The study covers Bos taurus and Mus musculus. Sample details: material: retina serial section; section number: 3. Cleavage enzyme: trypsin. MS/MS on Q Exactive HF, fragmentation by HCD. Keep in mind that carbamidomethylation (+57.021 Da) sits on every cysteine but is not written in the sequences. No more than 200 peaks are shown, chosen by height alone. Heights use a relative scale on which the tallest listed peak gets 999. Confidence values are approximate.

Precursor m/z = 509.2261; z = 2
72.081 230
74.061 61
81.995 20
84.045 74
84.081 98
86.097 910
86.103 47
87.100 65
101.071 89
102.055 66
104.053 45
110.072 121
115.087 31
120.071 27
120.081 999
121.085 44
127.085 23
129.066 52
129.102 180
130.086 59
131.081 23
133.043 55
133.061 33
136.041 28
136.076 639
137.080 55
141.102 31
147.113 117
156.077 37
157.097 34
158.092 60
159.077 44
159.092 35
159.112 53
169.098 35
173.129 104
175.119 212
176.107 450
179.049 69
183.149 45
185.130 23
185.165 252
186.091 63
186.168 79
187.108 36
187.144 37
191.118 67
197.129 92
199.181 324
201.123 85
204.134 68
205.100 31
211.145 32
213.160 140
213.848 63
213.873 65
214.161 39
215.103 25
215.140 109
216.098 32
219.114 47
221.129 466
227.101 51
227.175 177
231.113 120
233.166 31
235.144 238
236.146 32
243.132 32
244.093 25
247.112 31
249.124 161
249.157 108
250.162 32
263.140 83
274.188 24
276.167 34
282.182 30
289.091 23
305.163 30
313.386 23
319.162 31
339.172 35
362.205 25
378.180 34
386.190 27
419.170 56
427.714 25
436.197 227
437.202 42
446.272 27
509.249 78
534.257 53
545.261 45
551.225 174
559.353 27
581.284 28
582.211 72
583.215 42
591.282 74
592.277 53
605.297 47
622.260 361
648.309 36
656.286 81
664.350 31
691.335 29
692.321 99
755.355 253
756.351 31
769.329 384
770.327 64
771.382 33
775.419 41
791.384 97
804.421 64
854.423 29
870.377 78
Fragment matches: 74.061 -> immonium T, 120.081 -> immonium F, 121.085 -> immonium F 13C, 133.043 -> immonium C(cam), 158.092 -> y1-NH3, 175.119 -> y1, 221.129 -> a2, 231.113 -> b2-H2O, 249.124 -> b2, 276.167 -> y2, 378.180 -> b3-H2O, 419.170 -> y3-NH3, 436.197 -> y3, 437.202 -> y3 13C, 551.225 -> y4, 622.260 -> y5, 769.329 -> y6, 770.327 -> y6 13C, 870.377 -> y7
Potential peptides:
- FTFADCTR, 0.99
Calculated monoisotopic mass: 1016.4386 Da
Error: -0.9 ppm
Cleavages seen: 7 of 7
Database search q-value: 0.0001
Precursor neutral mass: 1016.438 Da